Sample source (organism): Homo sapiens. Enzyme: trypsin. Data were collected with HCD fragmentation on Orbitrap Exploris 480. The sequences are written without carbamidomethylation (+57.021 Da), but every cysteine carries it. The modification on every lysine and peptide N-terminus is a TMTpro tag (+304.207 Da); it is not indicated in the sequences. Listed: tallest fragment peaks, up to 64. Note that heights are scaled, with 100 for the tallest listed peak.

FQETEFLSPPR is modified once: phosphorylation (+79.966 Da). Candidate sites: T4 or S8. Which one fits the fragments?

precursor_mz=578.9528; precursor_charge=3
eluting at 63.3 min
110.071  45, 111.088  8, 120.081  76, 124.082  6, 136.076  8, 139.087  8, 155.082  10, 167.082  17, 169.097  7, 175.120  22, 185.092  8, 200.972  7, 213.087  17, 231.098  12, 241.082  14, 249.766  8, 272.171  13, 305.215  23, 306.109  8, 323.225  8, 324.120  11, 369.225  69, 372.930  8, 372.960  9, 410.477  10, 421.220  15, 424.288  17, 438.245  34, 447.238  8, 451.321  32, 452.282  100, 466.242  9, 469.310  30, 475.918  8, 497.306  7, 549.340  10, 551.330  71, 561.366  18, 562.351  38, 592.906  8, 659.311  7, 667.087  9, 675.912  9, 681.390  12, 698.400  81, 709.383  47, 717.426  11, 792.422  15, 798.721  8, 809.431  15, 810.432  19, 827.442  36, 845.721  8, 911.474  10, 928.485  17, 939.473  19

S8 bears the modification, and the peptide is FQETEFLS(ph)PPR. Checked against b4 at 810.432 and b5 at 939.473: S8 fits, no fit for T4.

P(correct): 0.99
Explained peaks: b1 = 452.282, y6-H3PO4 = 698.400, imm(F) = 120.081, y5-H3PO4 = 551.330, y3 = 369.225, b3 = 709.383, y7-H3PO4 = 827.442, y4-H3PO4 = 438.245, whole tag = 305.215, y1 = 175.120, b4 = 810.432, b5 = 939.473, int ET-H2O = 213.087, y8-H3PO4 = 928.485, a1 = 424.288, b4-H2O = 792.422, y2 = 272.171, int ET = 231.098, a3 = 681.390, a5 = 911.474